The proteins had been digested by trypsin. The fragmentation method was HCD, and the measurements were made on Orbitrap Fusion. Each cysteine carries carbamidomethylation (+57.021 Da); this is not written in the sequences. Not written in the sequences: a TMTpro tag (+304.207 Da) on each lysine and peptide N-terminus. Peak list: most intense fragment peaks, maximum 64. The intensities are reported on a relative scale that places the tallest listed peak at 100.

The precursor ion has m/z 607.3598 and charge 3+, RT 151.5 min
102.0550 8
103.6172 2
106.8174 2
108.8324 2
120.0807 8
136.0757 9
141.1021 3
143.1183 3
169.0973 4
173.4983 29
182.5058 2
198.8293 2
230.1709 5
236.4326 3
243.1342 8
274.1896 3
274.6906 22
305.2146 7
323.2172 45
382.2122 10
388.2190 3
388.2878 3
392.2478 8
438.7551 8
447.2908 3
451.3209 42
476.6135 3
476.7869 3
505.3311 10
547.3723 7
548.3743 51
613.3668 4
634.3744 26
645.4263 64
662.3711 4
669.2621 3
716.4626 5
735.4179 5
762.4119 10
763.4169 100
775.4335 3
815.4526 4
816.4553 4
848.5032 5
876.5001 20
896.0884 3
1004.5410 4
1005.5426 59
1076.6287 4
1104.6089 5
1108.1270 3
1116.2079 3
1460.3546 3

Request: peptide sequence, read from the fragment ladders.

With m/z 607.3598 and charge 3+, the precursor has a neutral mass of 1819.058 Da.

y ions, from the C-terminus, starting at water plus a proton (19.018):
y1 451.3209: +432.3031 = K(+304.21)
y2 548.3743: +97.0534 = P
y3 645.4263: +97.0520 = P
y4 716.4626: +71.0363 = A
MH+ - last y ion: 1103.60 = an unread stretch

We read the b series from the N-terminus, starting from a proton (1.007):
b1 392.2478: +391.2405 = S with the terminal +304.21
b2 505.3311: +113.0833 = L/I
b3 634.3744: +129.0433 = E
b4 763.4169: +129.0425 = E
b5 876.5001: +113.0832 = L/I
b6 1005.5426: +129.0425 = E
b7 1104.6089: +99.0663 = V

Match = SIEEIEVAPPK, mass (calc.) = 1819.059 Da. Telling L from I takes more than these masses.

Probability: 99%
What each peak is:
b(4)	763.42
y(3)	645.43
b(6)	1005.54
y(2)	548.37
y(3)^2	323.22
y(1)	451.32
b(3)	634.37
y(2)^2	274.69
b(5)	876.50
b(2)	505.33
imm E	102.06
internal-IE	243.13
b(1)	392.25
tag ion	305.21
a(4)	735.42
y(4)	716.46
b(7)	1104.61
a(5)	848.50
internal-AP	169.10
internal-AP-CO	141.10